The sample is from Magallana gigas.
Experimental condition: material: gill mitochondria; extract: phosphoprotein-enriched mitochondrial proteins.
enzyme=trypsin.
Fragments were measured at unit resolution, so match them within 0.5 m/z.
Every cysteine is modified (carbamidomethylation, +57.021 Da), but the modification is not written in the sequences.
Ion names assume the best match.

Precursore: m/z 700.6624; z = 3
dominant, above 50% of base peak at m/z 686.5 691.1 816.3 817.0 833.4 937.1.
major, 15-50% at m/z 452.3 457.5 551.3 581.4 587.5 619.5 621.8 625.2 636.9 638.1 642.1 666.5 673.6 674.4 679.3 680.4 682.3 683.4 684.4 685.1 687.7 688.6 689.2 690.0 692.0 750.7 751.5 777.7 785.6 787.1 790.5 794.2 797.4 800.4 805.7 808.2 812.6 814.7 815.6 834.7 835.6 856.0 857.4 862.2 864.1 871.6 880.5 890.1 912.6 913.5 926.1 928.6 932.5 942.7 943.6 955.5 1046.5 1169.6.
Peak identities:
800.4: y6
457.5: y7²⁺ +L
621.8: y10²⁺ +DVD
686.5: y11²⁺ +E
750.7: y12²⁺ +E
816.3: y13²⁺ +M
880.5: y14²⁺ +Q
587.5: y14³⁺
937.1: y15²⁺ +L
625.2: y15³⁺
Candidates:
1. QVLQMEEDVDLDMLHER: 99%
Molecular formula: C87H142N24O32S2
Intensity explained: 23%
Cleavages seen: 8 of 16
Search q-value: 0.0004
Precursor neutral mass: 2098.965 Da
Residues whose order the peaks leave open: Q1-V2, D8-D10, D12-R17